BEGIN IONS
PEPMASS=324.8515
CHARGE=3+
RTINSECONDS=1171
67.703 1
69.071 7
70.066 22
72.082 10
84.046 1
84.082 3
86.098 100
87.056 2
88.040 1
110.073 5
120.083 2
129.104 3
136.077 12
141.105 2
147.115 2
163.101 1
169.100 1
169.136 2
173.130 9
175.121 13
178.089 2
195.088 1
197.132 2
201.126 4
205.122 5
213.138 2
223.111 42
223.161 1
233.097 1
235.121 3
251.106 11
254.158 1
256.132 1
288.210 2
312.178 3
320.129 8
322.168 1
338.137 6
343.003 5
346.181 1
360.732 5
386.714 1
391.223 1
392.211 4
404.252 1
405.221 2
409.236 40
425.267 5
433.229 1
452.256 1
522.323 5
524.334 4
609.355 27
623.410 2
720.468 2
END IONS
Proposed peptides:
* ISYSIPHR	0.99
Mass error: +14.2 ppm; Bond coverage: 6 of 7; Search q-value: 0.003; From protein: Small ribosomal subunit protein mS22 (MRPS22, P82650); Protein's organism: Homo sapiens; Observed mass: 971.533 Da; Cleavage: one end was not made by the enzyme; Stretches of unproven order: I1-S2
Annotated peaks:
70.066 → imm P
86.098 → imm L/I
110.073 → imm H
136.077 → imm Y
173.130 → a_2
175.121 → y_1
201.126 → b_2
205.122 → y_3++
223.111 → int SY-CO
233.097 → int SY-H2O
235.121 → int PH
251.106 → int SY
312.178 → y_2
320.129 → int SYS-H2O
338.137 → int SYS
346.181 → b_3-H2O
386.714 → y_6++
391.223 → y_3-H2O
392.211 → y_3-NH3
409.236 → y_3
522.323 → y_4
609.355 → y_5

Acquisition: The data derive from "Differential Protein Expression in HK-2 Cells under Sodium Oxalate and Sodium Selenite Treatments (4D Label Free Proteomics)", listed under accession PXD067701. Origin (species): Homo sapiens. Experimental condition: strain: HK-2; material: cells; treatment: sodium oxalate. enzyme=trypsin. Instrument: Q Exactive (fragmentation by HCD).